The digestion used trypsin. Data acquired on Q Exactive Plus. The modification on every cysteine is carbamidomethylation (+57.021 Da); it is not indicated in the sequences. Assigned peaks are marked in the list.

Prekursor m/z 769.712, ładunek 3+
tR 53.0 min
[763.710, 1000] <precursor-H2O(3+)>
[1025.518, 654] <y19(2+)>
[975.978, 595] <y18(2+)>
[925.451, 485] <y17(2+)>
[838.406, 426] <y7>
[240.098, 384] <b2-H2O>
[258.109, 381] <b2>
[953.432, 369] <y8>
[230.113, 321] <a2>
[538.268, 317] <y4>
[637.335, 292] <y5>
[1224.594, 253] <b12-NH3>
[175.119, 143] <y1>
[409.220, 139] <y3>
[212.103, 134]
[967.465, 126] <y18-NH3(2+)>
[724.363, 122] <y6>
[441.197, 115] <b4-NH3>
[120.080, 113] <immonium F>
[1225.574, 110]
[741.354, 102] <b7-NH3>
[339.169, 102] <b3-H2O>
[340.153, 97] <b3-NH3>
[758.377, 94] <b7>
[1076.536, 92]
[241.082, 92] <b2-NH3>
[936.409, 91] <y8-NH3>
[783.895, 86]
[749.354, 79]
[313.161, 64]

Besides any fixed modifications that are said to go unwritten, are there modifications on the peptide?
No, none.

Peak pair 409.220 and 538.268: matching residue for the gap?
It works out to 129.048, which fits glutamate (E) (residue mass 129.043).

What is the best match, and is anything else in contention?
QEVTGSRPISGELDNSVESFR
Conf.: high

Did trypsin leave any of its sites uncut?
No.

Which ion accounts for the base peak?
m/z 763.710 is identified as precursor-H2O(3+), representing the whole peptide after loss of water.

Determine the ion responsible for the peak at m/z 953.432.
The identity of the m/z 953.432 peak is y8: the last 8 residues (DNSVESFR), charge 1+.